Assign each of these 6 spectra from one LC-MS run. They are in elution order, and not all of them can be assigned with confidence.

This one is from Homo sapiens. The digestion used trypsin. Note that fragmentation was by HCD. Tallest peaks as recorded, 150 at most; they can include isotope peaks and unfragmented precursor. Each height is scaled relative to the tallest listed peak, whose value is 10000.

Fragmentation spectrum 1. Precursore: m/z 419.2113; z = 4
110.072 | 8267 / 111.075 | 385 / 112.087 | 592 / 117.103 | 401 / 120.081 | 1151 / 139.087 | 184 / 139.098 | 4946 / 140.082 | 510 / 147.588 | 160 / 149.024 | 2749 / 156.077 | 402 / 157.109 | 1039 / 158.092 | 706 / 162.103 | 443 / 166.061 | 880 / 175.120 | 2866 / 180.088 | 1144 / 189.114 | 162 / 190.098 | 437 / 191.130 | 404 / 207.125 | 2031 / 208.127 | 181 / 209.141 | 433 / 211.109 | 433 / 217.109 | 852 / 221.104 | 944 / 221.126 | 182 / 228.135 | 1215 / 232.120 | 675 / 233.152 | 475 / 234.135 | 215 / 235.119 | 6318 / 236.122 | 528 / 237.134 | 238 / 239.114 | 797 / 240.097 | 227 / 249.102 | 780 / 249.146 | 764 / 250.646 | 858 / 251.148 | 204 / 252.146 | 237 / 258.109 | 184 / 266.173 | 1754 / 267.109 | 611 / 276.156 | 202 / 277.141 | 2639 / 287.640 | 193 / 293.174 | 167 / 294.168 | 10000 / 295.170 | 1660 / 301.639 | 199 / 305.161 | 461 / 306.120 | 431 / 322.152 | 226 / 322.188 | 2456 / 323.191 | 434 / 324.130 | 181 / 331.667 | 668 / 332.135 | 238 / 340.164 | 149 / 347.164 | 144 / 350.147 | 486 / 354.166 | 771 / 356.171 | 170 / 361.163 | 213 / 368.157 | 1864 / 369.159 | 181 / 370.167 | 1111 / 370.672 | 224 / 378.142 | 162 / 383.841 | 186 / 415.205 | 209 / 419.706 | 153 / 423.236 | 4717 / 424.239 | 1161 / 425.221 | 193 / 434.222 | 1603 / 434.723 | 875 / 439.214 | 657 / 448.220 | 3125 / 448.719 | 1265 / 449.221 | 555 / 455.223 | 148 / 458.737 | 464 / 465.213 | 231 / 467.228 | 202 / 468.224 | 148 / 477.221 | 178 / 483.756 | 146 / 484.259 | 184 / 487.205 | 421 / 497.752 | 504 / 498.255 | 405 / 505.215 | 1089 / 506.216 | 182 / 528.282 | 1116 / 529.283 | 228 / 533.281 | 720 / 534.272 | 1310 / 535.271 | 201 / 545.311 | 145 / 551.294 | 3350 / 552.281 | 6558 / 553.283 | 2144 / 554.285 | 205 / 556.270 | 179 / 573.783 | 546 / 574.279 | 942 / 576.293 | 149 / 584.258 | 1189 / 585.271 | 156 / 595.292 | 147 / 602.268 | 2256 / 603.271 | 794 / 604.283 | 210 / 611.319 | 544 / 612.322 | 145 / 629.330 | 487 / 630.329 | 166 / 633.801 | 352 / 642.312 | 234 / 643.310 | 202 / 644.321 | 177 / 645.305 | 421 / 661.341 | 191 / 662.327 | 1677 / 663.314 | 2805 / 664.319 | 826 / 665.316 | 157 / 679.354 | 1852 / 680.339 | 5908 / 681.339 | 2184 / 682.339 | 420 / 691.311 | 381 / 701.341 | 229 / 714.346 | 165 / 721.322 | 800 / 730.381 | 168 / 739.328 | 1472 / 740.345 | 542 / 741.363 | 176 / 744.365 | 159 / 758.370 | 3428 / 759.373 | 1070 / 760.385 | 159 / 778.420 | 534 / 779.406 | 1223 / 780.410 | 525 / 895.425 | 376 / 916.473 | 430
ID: RHPHTEHVQ[Deamidated]QTFR 60%; RHPHTEHVQQ[Deamidated]TFR 35%
The fragments leave the site open.
Taxon: Homo sapiens
Marked peaks under the best match:
| m/z | ion |
|---|---|
| 294.168 | b(2) |
| 110.072 | H immonium |
| 235.119 | internal-HP |
| 680.339 | y(5) |
| 423.236 | y(3) |
| 758.370 | b(6) |
| 551.294 | y(4) |
| 448.220 | b(7)++ |
| 175.120 | y(1) |
| 663.314 | y(5)-NH3 |
| 277.141 | b(2)-NH3 |
| 322.188 | y(2) |
| 602.268 | internal-PHTEH |
| 681.339 | y(5) 13C |
| 207.125 | internal-HP-CO |
| 368.157 | internal-HTE |
| 266.173 | a(2) |
| 662.327 | y(5)-H2O |
| 295.170 | b(2) 13C |
| 534.272 | y(4)-NH3 |
| 448.719 | b(7)++ 13C |
| 779.406 | y(6) |
| 424.239 | y(3) 13C |
| 120.081 | F immonium |
| 528.282 | b(4) |
| 505.215 | internal-HTEH |
| 759.373 | b(6) 13C |
| 157.109 | y(1)-H2O |
| 221.104 | internal-HT-H2O |
| 664.319 | y(5)-NH3 13C |
| 239.114 | internal-HT |
| 603.271 | internal-PHTEH 13C |
| 533.281 | y(4)-H2O |
| 158.092 | y(1)-NH3 |
| 331.667 | y(5)-H2O++ |
| 439.214 | b(7)-H2O++ |
| 267.109 | internal-EH |
| 112.087 | R-NH3 immonium |
| 449.221 | b(7)++ 13C2 |
| 573.783 | y(9)++ |
| 611.319 | b(5)-H2O |
| 236.122 | internal-HP 13C |
| 780.410 | y(6) 13C |
| 497.752 | b(8)++ |
| 629.330 | b(5) |
| 350.147 | internal-HTE-H2O |
| 458.737 | y(7)++ |
| 305.161 | y(2)-NH3 |
| 323.191 | y(2) 13C |
| 209.141 | internal-HV-CO |
| 916.473 | y(7) |
| 682.339 | y(5) 13C2 |
| 498.255 | b(8)++ 13C |
| 111.075 | H immonium 13C |
| 895.425 | b(7) |
| 633.801 | y(10)-NH3++ |
| 237.134 | internal-HV |
| 642.312 | y(10)++ |
| 465.213 | internal-PHTE |
| 701.341 | internal-PHTEHV |
| 529.283 | b(4) 13C |
| 276.156 | b(2)-H2O |
| 467.228 | internal-TEHV |
| 535.271 | y(4)-NH3 13C |
| 258.109 | internal-Q[Deamidated]Q |
| 506.216 | internal-HTEH 13C |
| 208.127 | internal-HP-CO 13C |
| 369.159 | internal-HTE 13C |
| 741.363 | b(12)-H2O++ |
| 730.381 | a(6) |
| 630.329 | b(5) 13C |
| 147.588 | b(2)++ |
| 665.316 | y(5)-NH3 13C2 |
| 612.322 | b(5)-H2O 13C |

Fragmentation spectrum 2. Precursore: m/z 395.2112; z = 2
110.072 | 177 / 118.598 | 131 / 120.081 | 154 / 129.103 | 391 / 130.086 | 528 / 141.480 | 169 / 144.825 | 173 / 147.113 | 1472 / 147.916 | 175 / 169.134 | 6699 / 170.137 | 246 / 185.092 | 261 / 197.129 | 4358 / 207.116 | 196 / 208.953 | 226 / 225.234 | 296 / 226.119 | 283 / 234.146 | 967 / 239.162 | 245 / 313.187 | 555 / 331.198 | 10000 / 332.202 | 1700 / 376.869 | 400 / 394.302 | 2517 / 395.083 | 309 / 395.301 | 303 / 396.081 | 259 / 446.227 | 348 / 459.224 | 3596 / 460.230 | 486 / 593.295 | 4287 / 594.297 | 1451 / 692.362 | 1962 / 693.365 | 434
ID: PVFDPSK 99%
Elemental formula: C37H56N8O11
Matched intensity: 87%
Backbone bonds with an ion: 6 of 6
Taxon: Homo sapiens
Marked peaks:
| m/z | ion |
|---|---|
| 331.198 | y(3) |
| 169.134 | a(2) |
| 197.129 | b(2) |
| 593.295 | y(5) |
| 459.224 | b(4) |
| 692.362 | y(6) |
| 332.202 | y(3) 13C |
| 147.113 | y(1) |
| 594.297 | y(5) 13C |
| 234.146 | y(2) |
| 313.187 | y(3)-H2O |
| 130.086 | y(1)-NH3 |
| 460.230 | b(4) 13C |
| 693.365 | y(6) 13C |
| 129.103 | y(1)-H2O |
| 446.227 | y(4) |
| 185.092 | internal-PS |
| 170.137 | a(2) 13C |
| 120.081 | F immonium |

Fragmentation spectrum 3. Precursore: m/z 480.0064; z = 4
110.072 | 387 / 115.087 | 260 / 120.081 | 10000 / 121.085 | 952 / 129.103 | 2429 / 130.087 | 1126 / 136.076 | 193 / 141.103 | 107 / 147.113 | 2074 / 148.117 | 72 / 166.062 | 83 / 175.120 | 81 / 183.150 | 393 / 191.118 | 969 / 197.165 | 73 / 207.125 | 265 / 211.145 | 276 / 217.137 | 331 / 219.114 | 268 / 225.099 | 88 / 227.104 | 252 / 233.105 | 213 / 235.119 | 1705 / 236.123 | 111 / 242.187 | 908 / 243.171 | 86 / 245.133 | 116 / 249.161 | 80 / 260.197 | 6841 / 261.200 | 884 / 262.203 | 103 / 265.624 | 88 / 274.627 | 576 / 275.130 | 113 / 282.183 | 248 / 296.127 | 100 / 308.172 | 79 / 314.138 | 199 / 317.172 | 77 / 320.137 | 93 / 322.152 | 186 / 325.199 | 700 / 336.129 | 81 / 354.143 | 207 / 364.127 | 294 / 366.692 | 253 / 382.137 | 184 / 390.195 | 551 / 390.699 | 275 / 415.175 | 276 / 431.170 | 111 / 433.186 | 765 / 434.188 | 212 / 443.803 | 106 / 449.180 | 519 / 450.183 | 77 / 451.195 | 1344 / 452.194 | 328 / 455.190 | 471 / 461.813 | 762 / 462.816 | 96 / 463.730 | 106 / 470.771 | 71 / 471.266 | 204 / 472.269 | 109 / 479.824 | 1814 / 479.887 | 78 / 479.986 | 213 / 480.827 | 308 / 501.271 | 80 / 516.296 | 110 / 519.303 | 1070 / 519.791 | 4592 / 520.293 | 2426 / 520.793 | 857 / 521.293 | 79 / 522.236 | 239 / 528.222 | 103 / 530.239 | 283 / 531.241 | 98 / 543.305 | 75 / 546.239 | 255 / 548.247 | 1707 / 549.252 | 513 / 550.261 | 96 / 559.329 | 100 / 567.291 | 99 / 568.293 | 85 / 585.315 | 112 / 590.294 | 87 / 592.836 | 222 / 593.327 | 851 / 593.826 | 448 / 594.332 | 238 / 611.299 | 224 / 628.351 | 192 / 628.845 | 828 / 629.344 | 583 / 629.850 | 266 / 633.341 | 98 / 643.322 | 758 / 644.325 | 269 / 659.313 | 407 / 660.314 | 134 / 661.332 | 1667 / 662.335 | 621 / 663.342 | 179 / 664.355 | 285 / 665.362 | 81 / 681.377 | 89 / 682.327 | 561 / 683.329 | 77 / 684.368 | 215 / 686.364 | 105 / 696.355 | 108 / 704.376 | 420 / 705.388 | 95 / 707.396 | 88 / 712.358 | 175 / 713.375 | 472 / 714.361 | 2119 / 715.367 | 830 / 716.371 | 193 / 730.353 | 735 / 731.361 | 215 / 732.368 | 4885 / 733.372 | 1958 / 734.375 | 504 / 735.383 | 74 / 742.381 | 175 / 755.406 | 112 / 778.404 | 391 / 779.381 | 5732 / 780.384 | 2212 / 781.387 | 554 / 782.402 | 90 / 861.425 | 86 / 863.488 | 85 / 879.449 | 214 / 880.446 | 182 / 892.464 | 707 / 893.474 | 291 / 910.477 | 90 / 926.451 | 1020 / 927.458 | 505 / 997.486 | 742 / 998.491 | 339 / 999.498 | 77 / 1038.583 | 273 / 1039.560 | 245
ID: PHSEPLAFPARPGGAGN[Deamidated]IK 99%
Elemental formula: C86H133N25O25
Matched intensity: 70%
Backbone bonds with an ion: 11 of 18
Taxon: Homo sapiens
Marked peaks:
| m/z | ion |
|---|---|
| 120.081 | F immonium |
| 260.197 | y(2) |
| 732.368 | b(7) |
| 519.791 | y(11)++ |
| 129.103 | y(1)-H2O |
| 520.293 | y(11)++ 13C |
| 714.361 | b(7)-H2O |
| 147.113 | y(1) |
| 733.372 | b(7) 13C |
| 548.247 | b(5) |
| 235.119 | b(2) |
| 661.332 | b(6) |
| 451.195 | b(4) |
| 130.087 | y(1)-NH3 |
| 191.118 | internal-AF-CO |
| 121.085 | F immonium 13C |
| 242.187 | y(2)-H2O |
| 261.200 | y(2) 13C |
| 520.793 | y(11)++ 13C2 |
| 593.327 | y(12)++ |
| 715.367 | b(7)-H2O 13C |
| 628.845 | y(13)++ |
| 433.186 | b(4)-H2O |
| 643.322 | b(6)-H2O |
| 325.199 | internal-PAR |
| 662.335 | b(6) 13C |
| 629.344 | y(13)++ 13C |
| 274.627 | b(5)++ |
| 549.252 | b(5) 13C |
| 734.375 | b(7) 13C2 |
| 455.190 | internal-PGGAGN[Deamidated] |
| 593.826 | y(12)++ 13C |
| 704.376 | a(7) |
| 183.150 | internal-PL-CO |
| 110.072 | H immonium |
| 452.194 | b(4) 13C |
| 530.239 | b(5)-H2O |
| 211.145 | internal-PL |
| 1038.583 | y(11) |
| 644.325 | b(6)-H2O 13C |
| 219.114 | internal-AF |
| 629.850 | y(13)++ 13C2 |
| 207.125 | a(2) |
| 366.692 | b(7)++ |
| 227.104 | internal-EP |
| 282.183 | internal-PLA |
| 594.332 | y(12)++ 13C2 |
| 879.449 | b(8) |
| 434.188 | b(4)-H2O 13C |
| 354.143 | internal-HSE |
| 471.266 | y(10)++ |
| 314.138 | internal-SEP |
| 716.371 | b(7)-H2O 13C2 |
| 322.152 | b(3) |
| 880.446 | b(8) 13C |
| 663.342 | b(6) 13C2 |
| 275.130 | b(5)++ 13C |
| 236.123 | b(2) 13C |
| 472.269 | internal-FPAR |
| 262.203 | y(2) 13C2 |
| 296.127 | internal-SEP-H2O |
| 633.341 | a(6) |
| 531.241 | b(5)-H2O 13C |
| 910.477 | y(18)++ |
| 265.624 | b(5)-H2O++ |
| 225.099 | internal-HS |
| 861.425 | b(8)-H2O |
| 243.171 | y(2)-NH3 |
| 336.129 | internal-HSE-H2O |
| 521.293 | y(11)++ 13C3 |
| 735.383 | b(7) 13C3 |
| 148.117 | y(1) 13C |

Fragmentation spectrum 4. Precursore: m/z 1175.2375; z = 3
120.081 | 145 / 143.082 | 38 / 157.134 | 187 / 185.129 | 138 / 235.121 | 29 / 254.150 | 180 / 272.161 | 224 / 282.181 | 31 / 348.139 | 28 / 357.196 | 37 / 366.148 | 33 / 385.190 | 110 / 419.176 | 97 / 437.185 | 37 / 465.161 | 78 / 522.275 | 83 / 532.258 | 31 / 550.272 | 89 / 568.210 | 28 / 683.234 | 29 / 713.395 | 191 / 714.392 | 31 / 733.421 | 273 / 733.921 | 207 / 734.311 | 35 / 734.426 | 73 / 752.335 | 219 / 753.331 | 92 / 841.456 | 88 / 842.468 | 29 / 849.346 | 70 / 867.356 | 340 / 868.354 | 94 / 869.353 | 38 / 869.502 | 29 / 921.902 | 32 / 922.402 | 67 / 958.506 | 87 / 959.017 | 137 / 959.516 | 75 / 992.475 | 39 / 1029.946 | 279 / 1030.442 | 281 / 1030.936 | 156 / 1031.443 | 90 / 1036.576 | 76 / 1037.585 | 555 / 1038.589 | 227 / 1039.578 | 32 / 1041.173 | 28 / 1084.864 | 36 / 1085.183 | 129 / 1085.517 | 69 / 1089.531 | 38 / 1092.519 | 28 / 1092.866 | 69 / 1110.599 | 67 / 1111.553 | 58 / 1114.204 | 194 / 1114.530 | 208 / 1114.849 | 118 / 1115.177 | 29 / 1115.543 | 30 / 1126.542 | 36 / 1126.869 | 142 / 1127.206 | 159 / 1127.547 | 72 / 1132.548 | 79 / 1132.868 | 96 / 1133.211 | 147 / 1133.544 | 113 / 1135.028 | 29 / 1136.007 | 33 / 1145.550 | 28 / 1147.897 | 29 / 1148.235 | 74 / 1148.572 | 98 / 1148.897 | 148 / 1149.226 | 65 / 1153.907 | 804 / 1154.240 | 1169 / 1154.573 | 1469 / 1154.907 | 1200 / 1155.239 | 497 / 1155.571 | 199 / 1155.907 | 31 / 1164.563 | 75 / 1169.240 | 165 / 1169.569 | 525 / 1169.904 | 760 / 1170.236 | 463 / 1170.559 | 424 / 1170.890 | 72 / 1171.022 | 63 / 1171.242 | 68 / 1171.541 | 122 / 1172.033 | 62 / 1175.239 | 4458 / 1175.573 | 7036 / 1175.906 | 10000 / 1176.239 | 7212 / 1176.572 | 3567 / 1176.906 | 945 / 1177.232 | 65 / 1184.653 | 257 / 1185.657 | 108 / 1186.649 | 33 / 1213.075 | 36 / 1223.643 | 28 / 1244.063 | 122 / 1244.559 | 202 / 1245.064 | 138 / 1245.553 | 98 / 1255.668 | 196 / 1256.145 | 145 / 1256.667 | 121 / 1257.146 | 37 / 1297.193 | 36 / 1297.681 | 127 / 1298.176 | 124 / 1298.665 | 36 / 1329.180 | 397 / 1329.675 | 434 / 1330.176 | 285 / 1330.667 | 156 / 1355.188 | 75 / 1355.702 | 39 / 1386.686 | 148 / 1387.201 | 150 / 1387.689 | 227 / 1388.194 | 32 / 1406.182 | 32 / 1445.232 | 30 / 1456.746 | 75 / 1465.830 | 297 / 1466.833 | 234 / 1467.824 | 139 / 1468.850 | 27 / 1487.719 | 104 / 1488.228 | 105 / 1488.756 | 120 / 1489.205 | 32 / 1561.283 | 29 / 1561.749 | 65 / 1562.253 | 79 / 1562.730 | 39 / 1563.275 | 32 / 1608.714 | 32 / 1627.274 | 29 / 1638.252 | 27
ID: ALSMFSDDFGSFM[Oxidation]RPHSEPLAFPARPGGAGNIK 99%
Elemental formula: C157H235N43O46S2
Matched intensity: 80%
Backbone bonds with an ion: 16 of 32
Taxon: Homo sapiens
Marked peaks:
| m/z | ion |
|---|---|
| 1175.906 | parent+++ 13C2 |
| 1176.239 | parent+++ 13C3 |
| 1175.573 | parent+++ 13C |
| 1175.239 | parent+++ |
| 1154.573 | parent-CH4SO+++ 13C2 |
| 1154.907 | parent-CH4SO+++ 13C3 |
| 1154.240 | parent-CH4SO+++ 13C |
| 1153.907 | parent-CH4SO+++ |
| 1169.904 | parent-NH3+++ 13C |
| 1037.585 | y(11) |
| 1169.569 | parent-NH3+++ |
| 1170.236 | parent-NH3+++ 13C2 |
| 1329.675 | y(25)++ 13C |
| 1329.180 | y(25)++ |
| 867.356 | b(8) |
| 1465.830 | y(15) |
| 1330.176 | y(25)++ 13C2 |
| 1030.442 | b(18)++ 13C |
| 1029.946 | b(18)++ |
| 733.421 | y(15)++ |
| 1184.653 | y(12) |
| 1466.833 | y(15) 13C |
| 1038.589 | y(11) 13C |
| 272.161 | b(3) |
| 752.335 | b(7) |
| 733.921 | y(15)++ 13C |
| 1244.559 | b(22)++ 13C |
| 1255.668 | y(24)++ |
| 713.395 | y(8) |
| 157.134 | a(2) |
| 254.150 | b(3)-H2O |
| 1169.240 | parent-H2O+++ |
| 1030.936 | b(18)++ 13C2 |
| 1330.667 | y(25)++ 13C3 |
| 1386.686 | y(26)++ |
| 120.081 | F immonium |
| 1467.824 | y(15) 13C2 |
| 1245.064 | b(22)++ 13C2 |
| 185.129 | b(2) |
| 1244.063 | b(22)++ |
| 385.190 | b(4)-H2O |
| 1185.657 | y(12) 13C |
| 1488.228 | y(28)++ 13C |
| 1487.719 | y(28)++ |
| 868.354 | b(8) 13C |
| 753.331 | b(7) 13C |
| 1031.443 | b(18)++ 13C3 |
| 550.272 | b(5) |
| 841.456 | y(17)++ |
| 958.506 | y(19)++ |
| 522.275 | a(5) |
| 465.161 | internal-FSDD |
| 1036.576 | y(20)++ |
| 734.426 | y(15)++ 13C2 |
| 849.346 | b(8)-H2O |
| 922.402 | b(16)++ 13C |
| 869.353 | b(8) 13C2 |
| 357.196 | y(8)++ |
| 734.311 | b(7)-H2O |
| 366.148 | internal-SMF |
| 921.902 | b(16)++ |
| 1608.714 | b(14) |
| 1406.182 | b(25)++ |
| 282.181 | internal-PLA |
| 532.258 | b(5)-H2O |
| 1135.028 | b(20)++ |
| 1561.283 | y(29)++ |
| 235.121 | internal-PH |
| 869.502 | y(9) |
| 348.139 | internal-SMF-H2O |
| 1223.643 | y(24)-CH4SO++ |

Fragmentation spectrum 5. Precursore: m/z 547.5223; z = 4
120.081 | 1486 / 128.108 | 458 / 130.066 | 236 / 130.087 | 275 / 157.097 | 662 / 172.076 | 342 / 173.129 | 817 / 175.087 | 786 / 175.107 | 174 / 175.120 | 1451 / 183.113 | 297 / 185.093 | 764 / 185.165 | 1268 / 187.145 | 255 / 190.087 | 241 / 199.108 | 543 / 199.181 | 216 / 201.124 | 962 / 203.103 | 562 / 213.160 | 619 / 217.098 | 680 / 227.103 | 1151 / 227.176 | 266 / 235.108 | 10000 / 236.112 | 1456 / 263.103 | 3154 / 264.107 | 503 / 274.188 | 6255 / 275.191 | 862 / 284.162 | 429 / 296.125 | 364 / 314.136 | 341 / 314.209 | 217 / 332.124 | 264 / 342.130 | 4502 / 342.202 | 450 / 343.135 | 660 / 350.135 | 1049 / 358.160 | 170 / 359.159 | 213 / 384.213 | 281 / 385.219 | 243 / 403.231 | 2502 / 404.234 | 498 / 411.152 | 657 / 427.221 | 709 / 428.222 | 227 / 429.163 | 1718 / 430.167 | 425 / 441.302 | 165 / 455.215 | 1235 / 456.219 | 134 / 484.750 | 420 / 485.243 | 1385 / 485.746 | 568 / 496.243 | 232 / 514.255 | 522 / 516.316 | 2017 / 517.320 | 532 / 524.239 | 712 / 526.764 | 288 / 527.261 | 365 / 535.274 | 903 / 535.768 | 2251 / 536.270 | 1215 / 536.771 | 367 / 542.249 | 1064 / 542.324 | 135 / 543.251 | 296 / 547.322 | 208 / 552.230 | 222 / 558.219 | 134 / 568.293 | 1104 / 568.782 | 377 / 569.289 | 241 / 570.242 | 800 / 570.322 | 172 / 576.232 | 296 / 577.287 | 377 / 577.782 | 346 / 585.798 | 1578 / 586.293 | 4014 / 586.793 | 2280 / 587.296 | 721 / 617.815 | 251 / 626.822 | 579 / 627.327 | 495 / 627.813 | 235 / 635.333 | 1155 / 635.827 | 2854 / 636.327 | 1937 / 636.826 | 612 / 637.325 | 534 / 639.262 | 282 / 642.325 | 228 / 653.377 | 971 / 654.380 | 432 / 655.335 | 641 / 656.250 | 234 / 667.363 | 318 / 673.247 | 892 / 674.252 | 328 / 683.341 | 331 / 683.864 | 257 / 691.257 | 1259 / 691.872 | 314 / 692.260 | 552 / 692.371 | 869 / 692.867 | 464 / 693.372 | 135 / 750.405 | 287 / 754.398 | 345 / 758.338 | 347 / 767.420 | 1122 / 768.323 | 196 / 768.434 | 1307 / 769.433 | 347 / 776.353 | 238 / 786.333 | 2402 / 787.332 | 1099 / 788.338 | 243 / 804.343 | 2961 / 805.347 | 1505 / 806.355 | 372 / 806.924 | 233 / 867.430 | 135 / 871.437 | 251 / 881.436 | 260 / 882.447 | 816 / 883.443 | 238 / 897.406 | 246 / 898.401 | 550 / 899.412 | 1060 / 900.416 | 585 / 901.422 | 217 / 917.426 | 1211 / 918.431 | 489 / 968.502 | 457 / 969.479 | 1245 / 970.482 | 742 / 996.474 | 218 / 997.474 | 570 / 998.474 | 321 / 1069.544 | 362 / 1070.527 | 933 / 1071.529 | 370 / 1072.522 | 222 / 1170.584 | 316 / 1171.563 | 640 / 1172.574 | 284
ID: DFSPEDIIVTTSN[Deamidated]NHIEVR 98%
Elemental formula: C94H147N25O35
Matched intensity: 79%
Backbone bonds with an ion: 16 of 18
Taxon: Homo sapiens
Marked peaks:
| m/z | ion |
|---|---|
| 235.108 | a(2) |
| 274.188 | y(2) |
| 342.130 | internal-PED |
| 586.293 | y(10)++ |
| 263.103 | b(2) |
| 804.343 | b(7) |
| 635.827 | y(11)++ |
| 403.231 | y(3) |
| 786.333 | b(7)-H2O |
| 586.793 | y(10)++ 13C |
| 535.768 | y(9)++ |
| 516.316 | y(4) |
| 636.327 | y(11)++ 13C |
| 429.163 | internal-SPED |
| 805.347 | b(7) 13C |
| 120.081 | F immonium |
| 236.112 | a(2) 13C |
| 175.120 | y(1) |
| 485.243 | y(8)++ |
| 185.165 | internal-IV-CO |
| 691.257 | b(6) |
| 969.479 | y(8) |
| 455.215 | internal-PEDI |
| 536.270 | y(9)++ 13C |
| 917.426 | b(8) |
| 227.103 | internal-PE |
| 767.420 | y(6) |
| 787.332 | b(7)-H2O 13C |
| 899.412 | b(8)-H2O |
| 350.135 | b(3) |
| 653.377 | y(5) |
| 201.124 | internal-VT |
| 1070.527 | y(9) |
| 673.247 | b(6)-H2O |
| 692.371 | y(12)++ |
| 275.191 | y(2) 13C |
| 173.129 | internal-VT-CO |
| 882.447 | y(7) |
| 185.093 | internal-SP |
| 970.482 | y(8) 13C |
| 587.296 | y(10)++ 13C2 |
| 157.097 | internal-SP-CO |
| 343.135 | internal-PED 13C |
| 1171.563 | y(10) |
| 213.160 | internal-IV |
| 636.826 | y(11)++ 13C2 |
| 900.416 | b(8)-H2O 13C |
| 626.822 | y(11)-H2O++ |
| 485.746 | y(8)++ 13C |
| 203.103 | internal-TT |
| 692.260 | b(6) 13C |
| 199.108 | internal-PE-CO |
| 637.325 | y(11)++ 13C3 |
| 517.320 | y(4) 13C |
| 264.107 | b(2) 13C |
| 404.234 | y(3) 13C |
| 627.327 | y(11)-H2O++ 13C |
| 918.431 | b(8) 13C |
| 692.867 | y(12)++ 13C |
| 342.202 | internal-DII |
| 654.380 | y(5) 13C |
| 430.167 | internal-SPED 13C |
| 577.287 | y(10)-H2O++ |
| 806.355 | b(7) 13C2 |
| 1071.529 | y(9) 13C |
| 536.771 | y(9)++ 13C2 |
| 527.261 | y(9)-NH3++ |
| 296.125 | internal-SPE-H2O |
| 314.136 | internal-SPE |
| 674.252 | b(6)-H2O 13C |
| 183.113 | internal-VT-H2O |
| 576.232 | b(5) |
| 526.764 | y(9)-H2O++ |
| 1172.574 | y(10) 13C |
| 384.213 | y(6)++ |
| 227.176 | internal-II |
| 332.124 | b(3)-H2O |
| 683.864 | y(12)-NH3++ |
| 385.219 | y(3)-H2O |
| 788.338 | b(7)-H2O 13C2 |
| 883.443 | y(7) 13C |
| 776.353 | a(7) |
| 642.325 | y(17)+++ |
| 314.209 | internal-IVT |
| 901.422 | b(8)-H2O 13C2 |
| 199.181 | internal-II-CO |
| 175.107 | internal-TT-CO |
| 358.160 | internal-EDI |
| 693.372 | y(12)++ 13C2 |
| 456.219 | internal-PEDI 13C |
| 558.219 | b(5)-H2O |

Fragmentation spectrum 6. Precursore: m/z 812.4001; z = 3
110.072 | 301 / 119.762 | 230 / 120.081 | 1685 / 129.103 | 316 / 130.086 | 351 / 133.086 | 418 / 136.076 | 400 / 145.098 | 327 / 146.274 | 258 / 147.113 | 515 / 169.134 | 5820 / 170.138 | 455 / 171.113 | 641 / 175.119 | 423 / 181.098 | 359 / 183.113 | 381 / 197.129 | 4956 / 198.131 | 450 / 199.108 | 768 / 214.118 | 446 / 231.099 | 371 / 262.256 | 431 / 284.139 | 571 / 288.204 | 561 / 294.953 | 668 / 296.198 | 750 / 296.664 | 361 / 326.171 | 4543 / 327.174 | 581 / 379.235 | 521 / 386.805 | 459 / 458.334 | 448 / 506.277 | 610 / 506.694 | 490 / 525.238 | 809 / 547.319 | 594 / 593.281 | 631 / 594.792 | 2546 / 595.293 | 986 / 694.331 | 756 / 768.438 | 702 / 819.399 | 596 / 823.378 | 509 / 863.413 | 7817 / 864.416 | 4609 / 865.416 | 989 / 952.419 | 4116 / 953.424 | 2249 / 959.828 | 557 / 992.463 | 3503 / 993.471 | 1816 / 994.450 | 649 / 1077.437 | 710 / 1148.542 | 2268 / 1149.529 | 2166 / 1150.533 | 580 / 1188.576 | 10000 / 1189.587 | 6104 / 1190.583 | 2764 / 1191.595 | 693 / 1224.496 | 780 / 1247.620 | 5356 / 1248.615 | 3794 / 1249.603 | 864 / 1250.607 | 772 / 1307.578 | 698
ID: PTHWATEEPVVPVEPMESMLR 99%
Elemental formula: C108H167N27O33S2
Matched intensity: 82%
Backbone bonds with an ion: 13 of 20
Taxon: Homo sapiens
Marked peaks:
| m/z | ion |
|---|---|
| 1188.576 | y(10) |
| 863.413 | y(7) |
| 1189.587 | y(10) 13C |
| 169.134 | internal-PV-CO |
| 1247.620 | b(11) |
| 197.129 | internal-PV |
| 864.416 | y(7) 13C |
| 326.171 | internal-EPV |
| 952.419 | b(8) |
| 1248.615 | b(11) 13C |
| 992.463 | y(8) |
| 1190.583 | y(10) 13C2 |
| 594.792 | y(10)++ |
| 1148.542 | b(10) |
| 953.424 | b(8) 13C |
| 993.471 | y(8) 13C |
| 865.416 | y(7) 13C2 |
| 595.293 | y(10)++ 13C |
| 525.238 | b(9)++ |
| 199.108 | b(2) |
| 694.331 | b(6) |
| 296.198 | internal-PVV |
| 1191.595 | y(10) 13C3 |
| 171.113 | a(2) |
| 593.281 | b(5) |
| 506.277 | y(4) |
| 327.174 | internal-EPV 13C |
| 288.204 | y(2) |
| 823.378 | b(7) |
| 170.138 | internal-PV-CO 13C |
| 198.131 | internal-PV 13C |
| 175.119 | y(1) |
| 231.099 | internal-TE |
| 181.098 | b(2)-H2O |
| 110.072 | H immonium |